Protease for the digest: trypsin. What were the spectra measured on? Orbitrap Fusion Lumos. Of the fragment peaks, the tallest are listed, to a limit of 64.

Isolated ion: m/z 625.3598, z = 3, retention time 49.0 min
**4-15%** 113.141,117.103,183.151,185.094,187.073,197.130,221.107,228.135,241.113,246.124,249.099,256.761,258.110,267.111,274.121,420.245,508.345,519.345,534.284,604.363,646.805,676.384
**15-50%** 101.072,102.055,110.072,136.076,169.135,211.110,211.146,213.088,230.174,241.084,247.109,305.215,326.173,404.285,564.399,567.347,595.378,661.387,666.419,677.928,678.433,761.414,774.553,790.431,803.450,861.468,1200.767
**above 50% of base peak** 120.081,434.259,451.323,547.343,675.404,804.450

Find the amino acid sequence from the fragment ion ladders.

Precursor m/z = 625.3598, charge = 3+, neutral mass = 1873.058 Da.

From a start of water plus a proton (19.018), the y ions read from the C-terminal end:
y1 451.323: +432.305 = K(+304.21)
y2 508.345: +57.022 = G
y3 595.378: +87.033 = S
y4 666.419: +71.041 = A
From the final y ion to the full peptide (MH+): 1207.65 = a gap of unknown composition

The b series goes from the N-terminus, and its starting value is a proton (1.007):
b1 420.245: +419.238 = D with the terminal +304.21
b3 604.363: +184.118 = a gap, perhaps A + L/I
b4 661.387: +57.024 = G
b5 790.431: +129.044 = E
b6 861.468: +71.037 = A

The complement of y 666.419 lies 347.19 from b 861.468: a gap of unknown composition

What the steps support is [+304.2071]-D[184.118 Da]GEA[347.19 Da]ASGK[+304.2071]; they leave the rest open.

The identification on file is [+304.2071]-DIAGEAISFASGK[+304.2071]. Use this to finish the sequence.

- IA: calculated 184.121, observed 184.118
- ISF: calculated 347.185, observed 347.19
Total: 1873.044 Da calculated, 1873.058 Da from the precursor.

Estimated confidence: near certain, 99%
Assignments:
451.323: y1
120.081: imm(F)
102.055: imm(E)
790.431: b5
861.468: b6
595.378: y3
661.387: b4
305.215: tag ion
666.419: y4
604.363: b3
508.345: y2
420.245: b1
258.110: int. AGE